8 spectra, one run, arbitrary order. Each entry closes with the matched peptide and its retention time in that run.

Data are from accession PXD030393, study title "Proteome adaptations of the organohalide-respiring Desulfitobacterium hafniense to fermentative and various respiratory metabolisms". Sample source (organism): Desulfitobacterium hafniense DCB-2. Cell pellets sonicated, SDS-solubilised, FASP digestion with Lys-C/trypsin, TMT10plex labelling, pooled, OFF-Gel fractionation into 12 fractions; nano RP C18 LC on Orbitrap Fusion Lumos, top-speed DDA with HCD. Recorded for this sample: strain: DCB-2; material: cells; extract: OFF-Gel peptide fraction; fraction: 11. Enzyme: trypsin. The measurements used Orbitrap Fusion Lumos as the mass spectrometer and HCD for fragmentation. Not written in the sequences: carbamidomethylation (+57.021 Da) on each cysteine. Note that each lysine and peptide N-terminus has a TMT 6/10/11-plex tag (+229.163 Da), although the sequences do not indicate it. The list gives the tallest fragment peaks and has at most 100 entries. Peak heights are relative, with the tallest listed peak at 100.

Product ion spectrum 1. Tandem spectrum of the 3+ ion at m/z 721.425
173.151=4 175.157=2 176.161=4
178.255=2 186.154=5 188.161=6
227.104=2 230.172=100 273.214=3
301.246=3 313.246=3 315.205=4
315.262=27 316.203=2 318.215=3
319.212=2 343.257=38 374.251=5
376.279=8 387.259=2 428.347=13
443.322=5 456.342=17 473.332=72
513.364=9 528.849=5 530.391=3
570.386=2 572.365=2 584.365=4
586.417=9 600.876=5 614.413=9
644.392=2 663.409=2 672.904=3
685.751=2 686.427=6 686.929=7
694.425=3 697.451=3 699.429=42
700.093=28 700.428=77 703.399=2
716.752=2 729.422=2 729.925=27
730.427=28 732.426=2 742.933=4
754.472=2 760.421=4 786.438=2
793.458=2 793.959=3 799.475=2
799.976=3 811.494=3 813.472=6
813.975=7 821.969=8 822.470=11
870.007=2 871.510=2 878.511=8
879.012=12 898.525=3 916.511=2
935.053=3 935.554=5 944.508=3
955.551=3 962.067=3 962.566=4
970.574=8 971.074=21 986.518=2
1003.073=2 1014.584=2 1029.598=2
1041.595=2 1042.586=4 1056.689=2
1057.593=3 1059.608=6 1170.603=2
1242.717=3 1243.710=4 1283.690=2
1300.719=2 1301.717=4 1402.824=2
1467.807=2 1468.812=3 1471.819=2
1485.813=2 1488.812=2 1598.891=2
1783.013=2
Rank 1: LLGTM(+15.99)GGSGSKPEPK
ID confidence: near certain, 99%
Next best: none close
Annotation: 230.172 = cleaved tag | 473.332 = y2 | 699.429 = y4 | 343.257 = b1 | 700.093 = p-CH4SO 3+ | 315.262 = a1 | 456.342 = b2 | 428.347 = a2 | 614.413 = b4 | 513.364 = b3 | 586.417 = a4 | 376.279 = y1 | 528.849 = y5 2+ | 600.876 = y7 2+ | 1042.586 = b10-CH4SO | 584.365 = y3-H2O | 944.508 = b8-H2O | 672.904 = y9 2+ | 697.451 = b5-CH4SO | 955.551 = b9-CH4SO | 811.494 = b7-CH4SO | 898.525 = b8-CH4SO | 754.472 = b6-CH4SO | 644.392 = y8 2+ | 732.426 = b11 2+ | 572.365 = y6 2+ | 1056.689 = y5
RT: 72.5 min

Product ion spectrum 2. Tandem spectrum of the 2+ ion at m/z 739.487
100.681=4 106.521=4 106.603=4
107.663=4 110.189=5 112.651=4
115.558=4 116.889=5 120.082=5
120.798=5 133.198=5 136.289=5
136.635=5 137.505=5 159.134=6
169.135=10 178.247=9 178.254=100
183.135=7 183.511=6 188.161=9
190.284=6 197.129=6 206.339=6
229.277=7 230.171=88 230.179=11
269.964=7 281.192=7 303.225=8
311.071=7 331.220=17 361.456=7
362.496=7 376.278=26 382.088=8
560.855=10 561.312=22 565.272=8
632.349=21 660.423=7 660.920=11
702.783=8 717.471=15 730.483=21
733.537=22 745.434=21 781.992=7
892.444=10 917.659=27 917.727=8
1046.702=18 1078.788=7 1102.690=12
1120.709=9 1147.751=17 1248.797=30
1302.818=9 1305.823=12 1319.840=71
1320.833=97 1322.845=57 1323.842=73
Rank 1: TTEALKK
ID confidence: near certain, 99%
Next best: none close
Annotation: 230.171 = cleaved tag | 917.659 = y4 | 376.278 = y1 | 561.312 = b3 | 733.537 = y2 | 730.483 = p-H2O 2+ | 632.349 = b4 | 745.434 = b5 | 1046.702 = y5 | 331.220 = b1 | 1147.751 = y6 | 1102.690 = b6 | 303.225 = a1
RT: 62.0 min

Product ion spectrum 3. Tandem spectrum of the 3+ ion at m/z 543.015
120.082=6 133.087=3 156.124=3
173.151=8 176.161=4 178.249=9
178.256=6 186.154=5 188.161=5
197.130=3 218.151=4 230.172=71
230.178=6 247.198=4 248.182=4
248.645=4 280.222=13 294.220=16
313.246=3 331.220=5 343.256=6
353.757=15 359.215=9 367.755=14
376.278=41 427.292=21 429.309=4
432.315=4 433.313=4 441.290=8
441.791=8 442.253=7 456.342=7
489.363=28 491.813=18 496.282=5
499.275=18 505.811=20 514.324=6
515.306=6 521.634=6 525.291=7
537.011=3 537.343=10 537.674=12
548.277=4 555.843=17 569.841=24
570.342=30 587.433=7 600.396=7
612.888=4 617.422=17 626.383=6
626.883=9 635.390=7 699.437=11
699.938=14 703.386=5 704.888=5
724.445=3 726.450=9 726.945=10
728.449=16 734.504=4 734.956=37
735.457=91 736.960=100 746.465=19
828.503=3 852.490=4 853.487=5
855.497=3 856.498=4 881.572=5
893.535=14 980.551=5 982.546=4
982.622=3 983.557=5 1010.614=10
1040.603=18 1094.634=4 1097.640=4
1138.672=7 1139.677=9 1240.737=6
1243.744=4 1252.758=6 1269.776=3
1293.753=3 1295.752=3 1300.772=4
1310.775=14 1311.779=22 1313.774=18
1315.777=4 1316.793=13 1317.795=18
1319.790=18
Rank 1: KFFEQLK
ID confidence: near certain, 99%
Next best: none close
Annotation: 230.172 = cleaved tag | 376.278 = y1 | 570.342 = b5 2+ isotope | 489.363 = y2 | 569.841 = b5 2+ | 505.811 = b4 2+ | 746.465 = y4 | 1040.603 = y6 | 617.422 = y3 | 728.449 = y4-H2O | 294.220 = b1 2+ | 893.535 = y5 | 367.755 = b2 2+ | 537.674 = p-NH3 3+ isotope | 537.343 = p-NH3 3+ | 1010.614 = b4 | 1139.677 = b5 isotope | 441.791 = b3 2+ isotope | 441.290 = b3 2+ | 587.433 = b1 | 600.396 = y3-NH3 | 1138.672 = b5 | 120.082 = F immonium | 626.383 = b6 2+ | 881.572 = b3 | 734.504 = b2 | 982.622 = a4 | 537.011 = p-H2O 3+
RT: 86.9 min

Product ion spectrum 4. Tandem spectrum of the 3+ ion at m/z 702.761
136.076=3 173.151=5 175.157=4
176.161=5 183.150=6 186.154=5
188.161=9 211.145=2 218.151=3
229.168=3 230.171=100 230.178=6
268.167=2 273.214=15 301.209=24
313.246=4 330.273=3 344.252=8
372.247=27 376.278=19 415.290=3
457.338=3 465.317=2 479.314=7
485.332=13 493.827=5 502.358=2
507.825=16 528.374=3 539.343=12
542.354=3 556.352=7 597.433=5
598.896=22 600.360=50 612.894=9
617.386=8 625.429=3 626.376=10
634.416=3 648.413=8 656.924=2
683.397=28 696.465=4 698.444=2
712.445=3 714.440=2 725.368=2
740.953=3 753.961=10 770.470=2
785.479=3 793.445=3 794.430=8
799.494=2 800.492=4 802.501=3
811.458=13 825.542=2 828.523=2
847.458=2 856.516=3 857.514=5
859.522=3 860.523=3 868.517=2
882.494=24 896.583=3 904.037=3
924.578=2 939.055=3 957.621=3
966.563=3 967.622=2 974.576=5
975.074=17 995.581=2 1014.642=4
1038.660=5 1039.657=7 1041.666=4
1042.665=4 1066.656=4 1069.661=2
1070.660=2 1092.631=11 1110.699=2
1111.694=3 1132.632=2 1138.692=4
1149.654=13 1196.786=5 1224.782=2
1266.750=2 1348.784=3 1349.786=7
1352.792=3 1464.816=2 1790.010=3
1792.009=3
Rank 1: AALDKGPIAQGSYK
ID confidence: near certain, 99%
Next best: none close
Annotation: 230.171 = cleaved tag | 600.360 = b4 | 683.397 = y4 | 372.247 = b2 | 301.209 = b1 | 882.494 = y6 | 376.278 = y1 | 507.825 = b6 2+ | 273.214 = a1 | 811.458 = y5 | 485.332 = b3 | 1149.654 = y9 | 539.343 = y2 | 1092.631 = y8 | 753.961 = y10 2+ | 626.376 = y3 | 612.894 = b8 2+ | 648.413 = b9 2+ | 794.430 = y5-NH3 | 344.252 = a2 | 479.314 = b5 2+ | 556.352 = b7 2+ | 183.150 = internal PI-CO | 1196.786 = a8 | 1014.642 = b6 | 712.445 = b10 2+ | 415.290 = internal KG | 136.076 = Y immonium | 457.338 = a3 | 740.953 = b11 2+ | 957.621 = b5 | 625.429 = internal KGPI | 1111.694 = b7 | 793.445 = y5-H2O | 211.145 = internal PI | 1132.632 = y9-NH3 | 268.167 = internal GPI | 1224.782 = b8 | 995.581 = y7
RT: 76.0 min

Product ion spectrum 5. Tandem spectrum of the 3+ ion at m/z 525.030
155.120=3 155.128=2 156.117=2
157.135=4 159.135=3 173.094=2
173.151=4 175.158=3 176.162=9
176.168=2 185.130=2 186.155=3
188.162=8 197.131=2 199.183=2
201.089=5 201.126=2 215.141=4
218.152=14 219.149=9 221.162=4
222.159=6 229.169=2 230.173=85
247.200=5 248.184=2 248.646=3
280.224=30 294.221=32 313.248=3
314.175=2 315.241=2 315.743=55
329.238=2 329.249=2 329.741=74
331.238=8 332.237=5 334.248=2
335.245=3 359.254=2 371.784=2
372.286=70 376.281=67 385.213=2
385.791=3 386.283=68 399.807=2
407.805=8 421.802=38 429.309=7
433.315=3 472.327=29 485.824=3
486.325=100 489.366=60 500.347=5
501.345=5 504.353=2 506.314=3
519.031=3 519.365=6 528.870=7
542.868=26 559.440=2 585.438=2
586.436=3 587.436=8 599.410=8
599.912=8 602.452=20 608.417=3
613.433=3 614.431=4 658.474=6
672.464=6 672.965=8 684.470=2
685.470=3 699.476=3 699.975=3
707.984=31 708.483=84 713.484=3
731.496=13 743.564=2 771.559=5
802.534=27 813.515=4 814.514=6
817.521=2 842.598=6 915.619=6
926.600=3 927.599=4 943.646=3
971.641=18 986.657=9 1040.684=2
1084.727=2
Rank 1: KAIAEILK
ID confidence: near certain, 99%
Next best: none close
Annotation: 486.325 = b5 2+ | 230.173 = cleaved tag | 329.741 = b2 2+ | 386.283 = b3 2+ | 376.281 = y1 | 489.366 = y2 | 421.802 = b4 2+ | 294.221 = b1 2+ | 802.534 = y5 | 542.868 = b6 2+ | 602.452 = y3 | 971.641 = b5 | 731.496 = y4 | 986.657 = y7 | 587.436 = b1 | 599.912 = b7 2+ isotope | 599.410 = b7 2+ | 915.619 = y6 | 519.365 = p-H2O 3+ isotope | 658.474 = b2 | 842.598 = b4 | 771.559 = b3 | 201.089 = internal AE | 157.135 = internal AI-CO | 943.646 = a5 | 519.031 = p-H2O 3+ | 713.484 = y4-H2O | 314.175 = internal IAE | 173.094 = internal AE-CO | 1084.727 = b6 | 385.213 = internal AIAE | 185.130 = internal AI | 743.564 = a3 | 359.254 = y1-NH3 | 559.440 = a1
RT: 87.4 min

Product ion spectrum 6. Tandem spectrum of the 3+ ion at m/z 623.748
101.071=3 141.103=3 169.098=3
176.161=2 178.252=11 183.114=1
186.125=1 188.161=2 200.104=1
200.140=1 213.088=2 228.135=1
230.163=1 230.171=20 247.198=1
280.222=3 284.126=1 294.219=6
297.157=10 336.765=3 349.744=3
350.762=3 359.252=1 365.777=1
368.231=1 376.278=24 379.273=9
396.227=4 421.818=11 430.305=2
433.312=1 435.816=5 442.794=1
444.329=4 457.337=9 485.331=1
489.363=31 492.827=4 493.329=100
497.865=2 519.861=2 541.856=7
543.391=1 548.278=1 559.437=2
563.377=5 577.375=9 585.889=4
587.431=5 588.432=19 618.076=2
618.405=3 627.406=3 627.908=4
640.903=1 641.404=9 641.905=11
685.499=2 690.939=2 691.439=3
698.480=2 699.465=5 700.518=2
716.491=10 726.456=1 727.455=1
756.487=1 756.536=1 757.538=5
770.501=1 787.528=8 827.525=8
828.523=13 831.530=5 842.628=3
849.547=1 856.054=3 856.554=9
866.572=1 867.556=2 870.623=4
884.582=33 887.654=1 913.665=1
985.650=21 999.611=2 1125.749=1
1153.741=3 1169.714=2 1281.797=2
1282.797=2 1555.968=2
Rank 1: KLGLDPAQVLK
ID confidence: near certain, 99%
Next best: none close
Annotation: 493.329 = b5 2+ | 884.582 = y6 | 489.363 = y2 | 376.278 = y1 | 985.650 = b5 | 230.171 = cleaved tag | 588.432 = y3 | 641.905 = y10 2+ | 716.491 = y4 | 297.157 = internal PAQ | 641.404 = b8 2+ | 379.273 = b3 2+ | 577.375 = b7 2+ | 787.528 = y5 | 541.856 = b6 2+ | 294.219 = b1 2+ | 699.465 = y4-NH3 | 587.431 = b1 | 757.538 = b3 | 435.816 = b4 2+ | 870.623 = b4 | 396.227 = internal PAQV | 1153.741 = b7 | 350.762 = b2 2+ | 618.405 = p-NH3 3+ isotope | 842.628 = a4 | 169.098 = internal PA | 141.103 = internal PA-CO | 101.071 = Q immonium | 1282.797 = y10 | 698.480 = y4-H2O | 618.076 = p-NH3 3+ | 999.611 = y7 | 1281.797 = b8 | 867.556 = y6-NH3 | 1169.714 = y9 | 559.437 = a1 | 690.939 = b9 2+ | 700.518 = b2 | 213.088 = internal DP | 359.252 = y1-NH3 | 1125.749 = a7 | 200.104 = internal AQ | 442.794 = y6 2+ | 200.140 = internal QV-CO | 228.135 = internal QV | 770.501 = y5-NH3 | 284.126 = internal DPA
RT: 94.3 min

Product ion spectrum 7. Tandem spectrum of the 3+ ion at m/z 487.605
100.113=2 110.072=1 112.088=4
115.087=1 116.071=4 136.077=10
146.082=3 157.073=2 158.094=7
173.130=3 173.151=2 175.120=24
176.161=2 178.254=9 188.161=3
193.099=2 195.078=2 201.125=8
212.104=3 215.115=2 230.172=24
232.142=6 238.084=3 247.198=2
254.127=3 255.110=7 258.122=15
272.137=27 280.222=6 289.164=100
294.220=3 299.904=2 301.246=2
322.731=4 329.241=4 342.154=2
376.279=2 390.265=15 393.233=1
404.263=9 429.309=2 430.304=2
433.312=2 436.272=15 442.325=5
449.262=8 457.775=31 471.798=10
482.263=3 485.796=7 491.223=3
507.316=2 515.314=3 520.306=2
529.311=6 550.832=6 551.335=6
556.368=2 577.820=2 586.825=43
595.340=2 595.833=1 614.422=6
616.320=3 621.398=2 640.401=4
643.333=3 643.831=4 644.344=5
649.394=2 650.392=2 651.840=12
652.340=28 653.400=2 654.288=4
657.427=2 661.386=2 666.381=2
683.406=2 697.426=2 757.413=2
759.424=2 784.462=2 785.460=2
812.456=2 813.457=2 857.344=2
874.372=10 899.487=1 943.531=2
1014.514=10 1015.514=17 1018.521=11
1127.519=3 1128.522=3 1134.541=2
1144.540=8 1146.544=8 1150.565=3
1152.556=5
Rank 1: KGYYSDNR
ID confidence: near certain, 99%
Next best: none close
Annotation: 289.164 = y2 | 586.825 = b6 2+ | 272.137 = y2-NH3 | 175.120 = y1 | 230.172 = cleaved tag | 136.077 = Y immonium | 874.372 = y7 | 404.263 = b3 2+ | 158.094 = y1-NH3 | 485.796 = b4 2+ | 529.311 = b5 2+ | 112.088 = R-NH3 immonium | 322.731 = b2 2+ | 654.288 = y5 | 491.223 = y4 | 294.220 = b1 2+ | 520.306 = b5-H2O 2+ | 857.344 = y7-NH3 | 577.820 = b6-H2O 2+
RT: 50.2 min

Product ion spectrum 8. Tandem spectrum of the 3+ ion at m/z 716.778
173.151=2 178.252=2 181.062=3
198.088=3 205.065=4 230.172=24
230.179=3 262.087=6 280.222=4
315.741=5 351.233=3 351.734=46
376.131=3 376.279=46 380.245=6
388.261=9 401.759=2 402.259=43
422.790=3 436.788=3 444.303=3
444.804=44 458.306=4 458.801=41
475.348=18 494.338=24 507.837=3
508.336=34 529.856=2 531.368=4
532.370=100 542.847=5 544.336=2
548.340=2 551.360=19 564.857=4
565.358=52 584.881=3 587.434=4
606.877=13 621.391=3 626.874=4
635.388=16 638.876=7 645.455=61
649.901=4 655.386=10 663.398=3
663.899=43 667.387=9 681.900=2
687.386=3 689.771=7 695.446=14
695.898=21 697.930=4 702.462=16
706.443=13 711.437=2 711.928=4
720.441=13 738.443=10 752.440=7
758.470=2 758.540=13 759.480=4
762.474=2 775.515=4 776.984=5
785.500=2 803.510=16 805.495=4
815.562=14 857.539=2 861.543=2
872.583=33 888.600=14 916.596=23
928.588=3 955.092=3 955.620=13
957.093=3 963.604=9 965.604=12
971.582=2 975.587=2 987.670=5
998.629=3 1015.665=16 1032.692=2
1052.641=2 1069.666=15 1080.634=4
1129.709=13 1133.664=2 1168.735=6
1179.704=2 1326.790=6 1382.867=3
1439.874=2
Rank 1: KDTIVNM(+15.99)GGLLGVK
ID confidence: near certain, 99%
Next best: none close
Annotation: 532.370 = y3 | 645.455 = y4 | 565.358 = b6 2+ | 351.734 = b2 2+ | 376.279 = y1 | 402.259 = b3 2+ | 458.801 = b4 2+ | 508.336 = b5 2+ | 872.583 = y7 | 230.172 = cleaved tag | 916.596 = b4 | 695.898 = b9 2+ | 475.348 = y2 | 1015.665 = b5 | 803.510 = b3 | 702.462 = b2 | 1069.666 = y9-CH4SO | 815.562 = y6 | 888.600 = a4 | 695.446 = p-CH4SO 3+ | 955.620 = y8-CH4SO | 1129.709 = b6 | 758.540 = y5 | 667.387 = b8 2+ | 752.440 = b10 2+ | 638.876 = b7 2+ | 262.087 = internal NM(+15.99) | 1168.735 = y10-CH4SO | 1326.790 = b9-CH4SO | 987.670 = a5 | 587.434 = b1 | 775.515 = a3 | 205.065 = internal M(+15.99)G | 376.131 = internal NM(+15.99)GG | 687.386 = b9-NH3 2+ | 1382.867 = y12-CH4SO | 998.629 = b5-NH3 | 785.500 = b3-H2O | 1133.664 = y9 | 1439.874 = b10-CH4SO
RT: 88.6 min